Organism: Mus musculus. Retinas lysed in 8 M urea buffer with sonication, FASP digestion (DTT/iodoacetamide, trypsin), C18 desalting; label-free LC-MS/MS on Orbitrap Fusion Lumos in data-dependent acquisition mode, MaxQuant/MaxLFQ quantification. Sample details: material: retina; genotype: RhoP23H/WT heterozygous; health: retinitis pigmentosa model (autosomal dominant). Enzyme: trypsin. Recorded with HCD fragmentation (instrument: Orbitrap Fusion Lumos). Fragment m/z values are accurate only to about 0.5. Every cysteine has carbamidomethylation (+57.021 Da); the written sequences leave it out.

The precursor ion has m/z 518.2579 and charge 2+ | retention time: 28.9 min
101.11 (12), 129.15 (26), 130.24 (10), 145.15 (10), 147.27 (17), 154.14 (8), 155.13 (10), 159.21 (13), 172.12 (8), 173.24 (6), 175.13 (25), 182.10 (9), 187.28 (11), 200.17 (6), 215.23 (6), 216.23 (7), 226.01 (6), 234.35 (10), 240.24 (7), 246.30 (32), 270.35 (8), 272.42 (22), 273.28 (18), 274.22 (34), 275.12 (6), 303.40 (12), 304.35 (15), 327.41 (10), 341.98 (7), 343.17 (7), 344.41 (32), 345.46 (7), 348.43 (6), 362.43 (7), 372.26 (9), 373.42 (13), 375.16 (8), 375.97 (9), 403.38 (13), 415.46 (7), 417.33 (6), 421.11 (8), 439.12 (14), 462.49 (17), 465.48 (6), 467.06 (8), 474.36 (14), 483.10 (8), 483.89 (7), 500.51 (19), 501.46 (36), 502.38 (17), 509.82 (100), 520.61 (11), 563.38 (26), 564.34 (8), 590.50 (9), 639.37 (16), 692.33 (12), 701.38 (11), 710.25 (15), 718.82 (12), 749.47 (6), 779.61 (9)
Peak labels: y1+ +R 175.13, y4+ +SSL 462.49, y5+ +T 563.38, y6+ +E 692.33, y7+ +G 749.47, b2+ +QA 200.17, b4+ +SG 344.41, b2-H2O+ 182.10, a1+ 101.11, a2+ 172.12, y2-H2O+ or b3-NH3+ 270.35, y5+ iso1 564.34
Candidates: {"QASGETSSLR": 0.99}
Formula: C40H70N14O18
Monoisotopic mass: 1034.4993 Da
Bond coverage: 6 of 9
Organism: Mus musculus
Measured neutral mass: 1034.501 Da
Residues whose order the peaks leave open: Q1-A2, S7-L9